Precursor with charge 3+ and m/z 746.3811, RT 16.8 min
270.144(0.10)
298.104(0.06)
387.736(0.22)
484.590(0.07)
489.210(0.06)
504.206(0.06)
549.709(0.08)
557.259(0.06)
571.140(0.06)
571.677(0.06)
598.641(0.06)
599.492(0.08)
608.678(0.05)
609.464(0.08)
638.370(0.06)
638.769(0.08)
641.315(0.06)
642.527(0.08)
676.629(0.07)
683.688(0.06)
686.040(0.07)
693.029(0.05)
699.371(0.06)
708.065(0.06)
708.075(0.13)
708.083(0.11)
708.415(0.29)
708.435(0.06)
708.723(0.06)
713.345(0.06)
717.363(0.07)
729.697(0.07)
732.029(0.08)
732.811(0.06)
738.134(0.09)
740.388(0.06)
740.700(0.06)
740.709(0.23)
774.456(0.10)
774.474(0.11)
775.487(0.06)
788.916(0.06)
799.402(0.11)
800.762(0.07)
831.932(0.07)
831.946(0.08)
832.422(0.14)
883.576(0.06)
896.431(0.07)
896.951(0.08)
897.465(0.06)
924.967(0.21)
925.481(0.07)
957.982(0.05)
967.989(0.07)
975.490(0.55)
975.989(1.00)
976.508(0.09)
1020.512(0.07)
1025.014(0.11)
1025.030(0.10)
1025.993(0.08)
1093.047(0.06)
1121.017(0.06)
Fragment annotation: y7 (774.456) | y7^2 (387.736) | y16^2 (831.932) | y18^2 +GE (924.967) | y19^2 +T (975.490) | y20^2 +V (1025.014) | y20^3 (683.688) | y21^3 +T (717.363) | b3-18 (270.144) | b6-18 (557.259) | p-17^3 (740.700) | y19^2 M+1 (975.989)
ID: STVTGESGSADTVRDPRGFAVK
Probability correct: 0.60
Observed mass: 2236.121 Da

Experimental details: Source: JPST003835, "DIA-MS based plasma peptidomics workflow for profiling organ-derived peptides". The specimen is from Mus musculus. Sample details: material: liver; extract: endogenous peptide extract. Data were acquired on peptides that had not been treated with a protease. Instrument used: timsTOF HT.